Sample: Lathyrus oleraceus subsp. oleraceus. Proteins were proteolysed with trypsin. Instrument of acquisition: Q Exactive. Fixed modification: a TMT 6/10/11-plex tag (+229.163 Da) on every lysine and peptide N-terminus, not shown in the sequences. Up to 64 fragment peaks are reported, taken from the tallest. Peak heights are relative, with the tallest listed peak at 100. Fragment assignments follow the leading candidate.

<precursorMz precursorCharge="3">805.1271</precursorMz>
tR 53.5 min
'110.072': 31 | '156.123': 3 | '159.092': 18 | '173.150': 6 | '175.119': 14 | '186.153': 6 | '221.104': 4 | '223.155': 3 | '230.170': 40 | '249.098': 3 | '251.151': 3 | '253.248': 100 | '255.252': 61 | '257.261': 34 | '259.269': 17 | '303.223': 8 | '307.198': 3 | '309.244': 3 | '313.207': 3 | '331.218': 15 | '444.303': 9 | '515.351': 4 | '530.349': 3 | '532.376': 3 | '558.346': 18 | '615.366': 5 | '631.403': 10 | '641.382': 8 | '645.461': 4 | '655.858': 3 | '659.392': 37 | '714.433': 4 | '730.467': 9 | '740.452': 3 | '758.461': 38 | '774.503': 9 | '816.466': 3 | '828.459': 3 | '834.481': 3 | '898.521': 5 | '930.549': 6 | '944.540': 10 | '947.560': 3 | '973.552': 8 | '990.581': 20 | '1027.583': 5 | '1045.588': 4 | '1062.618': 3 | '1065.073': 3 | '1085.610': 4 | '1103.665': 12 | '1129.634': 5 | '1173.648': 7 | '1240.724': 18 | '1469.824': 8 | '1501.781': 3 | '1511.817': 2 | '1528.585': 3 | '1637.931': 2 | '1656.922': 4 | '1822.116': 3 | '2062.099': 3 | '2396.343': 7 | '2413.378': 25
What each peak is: 175.119 y1+ +R; 532.376 y2+ +K; 645.461 y3+ +I; 774.503 y4+ +E; 990.581 y6+ +SE; 1103.665 y7+ +L; 1240.724 y8+ +H; 1469.824 y10+ +TQ; 828.459 y11++ +W; 331.218 b1+ +T; 444.303 b2+ +L; 558.346 b3+ +N; 659.392 b4+ +T; 758.461 b5+ +V; 944.540 b6+ +W; 1045.588 b7+ +T; 1173.648 b8+ +Q; 655.858 b9++ +H; 515.351 y2-NH3+; 973.552 y6-NH3+; 641.382 b4-H2O+; 740.452 b5-H2O+; 1027.583 b7-H2O+; 303.223 a1+; 530.349 a3+; 631.403 a4+; 730.467 a5+; 2413.378 precursor+; 223.155 int(HL-CO); 251.151 int(HL); 110.072 imm(H); 159.092 imm(W); 230.170 tag ion
Best candidate: TLNTVWTQHLSEEIKR (near certain)
Monoisotopic mass: 2412.3531 Da | Precursor error: +2.6 ppm | Matched intensity: 57% | Bonds covered: 14 of 15 | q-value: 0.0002 | Protein match: 60S ribosomal protein L3 (KIW84_065169, A0A9D4WFY5) | Position in protein: 101-116 | Species: Pisum sativum | Measured neutral mass: 2412.359 Da